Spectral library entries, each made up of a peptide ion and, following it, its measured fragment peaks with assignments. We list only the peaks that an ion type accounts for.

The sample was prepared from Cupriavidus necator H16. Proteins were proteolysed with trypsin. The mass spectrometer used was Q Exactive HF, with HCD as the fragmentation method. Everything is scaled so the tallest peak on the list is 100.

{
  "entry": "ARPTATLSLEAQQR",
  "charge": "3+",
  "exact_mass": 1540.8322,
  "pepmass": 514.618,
  "masses": [173.129,175.119,183.113,187.144,201.124,211.119,215.139,228.146,243.134,286.151,290.664,299.669,303.178,330.166,347.206,356.211,390.722,399.727,414.209,431.237,447.265,469.288,485.245,497.283,502.273,570.336,580.320,598.331,613.305,614.290,631.316,683.421,711.415,744.400,770.456,780.436,798.447,813.424,831.432,883.535,911.530,944.515,1040.575],
  "heights": [28,17,4,4,15,6,6,7,9,8,7,6,12,3,8,5,21,10,6,23,4,3,5,19,82,7,31,52,11,6,100,14,32,34,7,38,37,6,51,8,10,4,5],
  "label": ["internal LS-CO","y1","internal LS-H2O","internal TL-CO","internal LS","b2-NH3","internal TL","b2","internal LE","y2-NH3","b6-H2O++","b6++","y2","internal SLE","b7-H2O++","b7++","b8-H2O++","b8++","y3-NH3","y3","b9-H2O++","a5","y4-NH3","b5","y4","a6","b6-H2O","b6","y5-H2O","y5-NH3","y5","a7","b7","y6","a8","b8-H2O","b8","y7-H2O","y7","a9","b9","y8","b10"]
}
Match probability: 99%

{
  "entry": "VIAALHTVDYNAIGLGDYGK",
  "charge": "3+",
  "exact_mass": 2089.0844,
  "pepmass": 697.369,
  "masses": [147.113,157.134,171.113,185.129,185.165,186.124,201.124,204.135,213.160,284.197,343.162,367.198,393.224,482.225,539.246,599.316,605.379,634.836,652.330,706.426,709.352,805.493,822.437,893.475,920.522,930.966,939.475,1007.520,1083.588,1170.588,1197.629,1268.668,1485.722],
  "heights": [8,9,5,5,50,6,5,11,25,5,4,25,4,6,27,7,5,7,12,5,100,4,31,10,17,6,7,4,19,5,11,20,4],
  "label": ["y1","internal IA-CO","internal IG","internal IA","a2","y2-H2O","internal TV","y2","b2","b3","internal GLGD","y3","internal AALH","y4","y5","b11++","b6","b12++","y6","b7","y7","b8","y8","y9","b9","y18-NH3++","y18++","y10","b10","y11","b11","b12","y14"]
}
Match probability: 99%

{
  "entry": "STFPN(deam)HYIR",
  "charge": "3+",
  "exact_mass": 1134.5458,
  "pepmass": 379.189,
  "masses": [86.097,110.072,120.081,136.076,161.092,171.077,175.119,189.087,213.087,294.666,352.180,400.706,451.270,588.325,703.352,800.405],
  "heights": [100,28,60,8,18,5,11,12,6,17,8,36,10,20,17,6],
  "label": ["imm L/I","imm H","imm F","imm Y","a2","b2-H2O","y1","b2","internal PN(deam)","y4++","y5++","y6++","y3","y4","y5","y6"]
}
Match probability: 99%